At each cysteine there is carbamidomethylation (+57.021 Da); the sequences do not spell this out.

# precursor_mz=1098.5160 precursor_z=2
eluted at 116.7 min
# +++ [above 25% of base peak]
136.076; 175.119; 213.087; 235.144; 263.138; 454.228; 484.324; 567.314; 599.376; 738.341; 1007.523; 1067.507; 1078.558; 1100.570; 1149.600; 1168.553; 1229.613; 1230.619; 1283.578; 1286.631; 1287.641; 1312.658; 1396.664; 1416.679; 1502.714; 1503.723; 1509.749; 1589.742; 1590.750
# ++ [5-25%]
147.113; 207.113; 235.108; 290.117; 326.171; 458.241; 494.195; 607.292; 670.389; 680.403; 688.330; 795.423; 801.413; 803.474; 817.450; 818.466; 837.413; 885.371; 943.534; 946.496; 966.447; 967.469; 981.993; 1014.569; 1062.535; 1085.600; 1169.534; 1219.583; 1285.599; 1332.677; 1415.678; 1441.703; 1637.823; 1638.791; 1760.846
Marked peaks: 175.119 = y1 | 290.117 = b3 | 484.324 = y4 | 607.292 = b6 | 670.389 = y6 | 817.450 = y7 | 946.496 = y8 | 1229.613 = y11 | 1286.631 = y12 | 1415.678 = y13 | 1416.679 = y13 isotope | 1502.714 = y14 | 1589.742 = y15
Peptide call: AMSFGLSSEGPADEFGEPVLR
Estimated probability: 99%
Mods: none
Calculated mass: 2195.0205 Da
Cleavages seen: 11 of 20
Observed mass: 2195.017 Da
Stretches of unproven order: A1-S3, F4-L6, P11-D13, G16-E17, P18-L20
Likely also present: YVEGGSYEYAAGM[+15.9949]GFPELIK, charge 2, m/z 1099.01; its peaks: 147.113 = y1 | 263.138 = b2 | 599.376 = y5 | 1007.523 = y9 | 1078.558 = y10 | 1149.600 = y11 | 1312.658 = y12 | 1441.703 = y13

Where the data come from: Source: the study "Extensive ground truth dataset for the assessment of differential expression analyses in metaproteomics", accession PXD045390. The protease here was trypsin. Mass spectrometer: Orbitrap Exploris 480. Fragmentation method: HCD.